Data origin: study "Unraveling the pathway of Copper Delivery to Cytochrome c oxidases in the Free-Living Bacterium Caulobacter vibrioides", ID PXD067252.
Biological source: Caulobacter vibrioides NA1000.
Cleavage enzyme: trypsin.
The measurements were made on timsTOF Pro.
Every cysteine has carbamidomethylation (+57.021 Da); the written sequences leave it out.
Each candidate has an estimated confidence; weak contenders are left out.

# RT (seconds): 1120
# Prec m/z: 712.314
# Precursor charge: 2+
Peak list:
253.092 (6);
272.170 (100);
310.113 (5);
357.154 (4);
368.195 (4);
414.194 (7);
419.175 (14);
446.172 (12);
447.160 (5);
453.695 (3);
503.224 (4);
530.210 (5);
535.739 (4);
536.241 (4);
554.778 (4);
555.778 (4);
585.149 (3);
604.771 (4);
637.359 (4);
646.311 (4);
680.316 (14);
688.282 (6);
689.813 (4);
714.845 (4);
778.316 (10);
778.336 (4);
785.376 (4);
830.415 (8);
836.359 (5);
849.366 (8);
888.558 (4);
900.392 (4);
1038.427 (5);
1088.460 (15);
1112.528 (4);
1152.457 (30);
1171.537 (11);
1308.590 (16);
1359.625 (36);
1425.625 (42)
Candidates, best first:
1) DHGHM(+15.99)LAAGMDPR: very high
Modifications: oxidation on M5
Chemical formula: C57H90N20O19S2
Theoretical neutral mass: 1422.6133 Da
Intensity explained: 52%
Backbone bonds with an ion: 8 of 12
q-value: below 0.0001
Protein: Pyruvate dehydrogenase E1 component subunit alpha (pdhA, A0A0H3C8U6)
Position in protein: 87-99
Measured neutral mass: 1422.613 Da
Peak labels: 253.09 = b2+; 272.17 = y2+; 310.11 = b3+; 453.70 = b9++; 530.21 = b5-CH4SO+; 680.32 = precursor-CH4SO++; 778.34 = b7+; 830.42 = y8+; 849.37 = b8+; 1088.46 = b11-CH4SO+; 1152.46 = b11+; 1171.54 = y11+; 1308.59 = y12+